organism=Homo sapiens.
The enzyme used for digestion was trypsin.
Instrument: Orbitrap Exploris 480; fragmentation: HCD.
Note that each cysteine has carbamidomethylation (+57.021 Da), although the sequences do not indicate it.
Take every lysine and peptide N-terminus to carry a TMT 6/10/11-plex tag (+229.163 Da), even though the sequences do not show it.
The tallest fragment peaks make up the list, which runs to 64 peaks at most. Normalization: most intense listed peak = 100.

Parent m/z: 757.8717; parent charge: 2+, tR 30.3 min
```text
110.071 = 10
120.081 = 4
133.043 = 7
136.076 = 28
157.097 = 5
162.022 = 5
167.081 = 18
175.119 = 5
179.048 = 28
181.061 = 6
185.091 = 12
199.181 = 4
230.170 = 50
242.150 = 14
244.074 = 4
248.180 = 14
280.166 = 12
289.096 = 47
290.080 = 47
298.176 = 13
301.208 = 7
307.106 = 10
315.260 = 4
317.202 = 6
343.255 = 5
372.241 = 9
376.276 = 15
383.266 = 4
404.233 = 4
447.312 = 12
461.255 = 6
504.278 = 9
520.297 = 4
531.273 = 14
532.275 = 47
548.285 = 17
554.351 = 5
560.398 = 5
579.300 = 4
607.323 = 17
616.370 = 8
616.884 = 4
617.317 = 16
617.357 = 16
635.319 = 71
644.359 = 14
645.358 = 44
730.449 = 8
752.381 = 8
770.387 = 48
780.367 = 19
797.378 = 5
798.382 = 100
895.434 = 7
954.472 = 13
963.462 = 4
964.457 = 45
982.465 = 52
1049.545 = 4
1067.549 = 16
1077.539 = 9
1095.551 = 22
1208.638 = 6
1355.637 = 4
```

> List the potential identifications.
SSGSSYPSLLQC
Probability: 99%

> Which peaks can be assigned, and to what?
133.043 C(cam) immonium; 136.076 Y immonium; 157.097 PS-CO internal; 167.081 PS-H2O internal; 179.048 y1; 185.091 PS internal; 230.170 tag ion; 242.150 LQ internal; 280.166 PSL-H2O internal; 289.096 y2-H2O; 290.080 y2-NH3; 298.176 PSL internal; 307.106 y2; 317.202 b1; 404.233 b2; 461.255 b3; 548.285 b4; 607.323 a5; 635.319 b5; 770.387 a6; 780.367 b6-H2O; 798.382 b6; 895.434 b7; 954.472 a8; 964.457 b8-H2O; 982.465 b8; 1067.549 a9; 1077.539 b9-H2O; 1095.551 b9; 1208.638 b10

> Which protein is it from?
Trypsin (P00761, Sus scrofa), residues 134 to 145.

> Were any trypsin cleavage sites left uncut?
No site was missed.

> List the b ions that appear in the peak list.
b1, b2, b3, b4, b5, b6, b7, b8, b9 and b10.

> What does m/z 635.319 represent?
The peak at m/z 635.319 is assigned to b5, which represents the first 5 residues (SSGSS), charge 1+.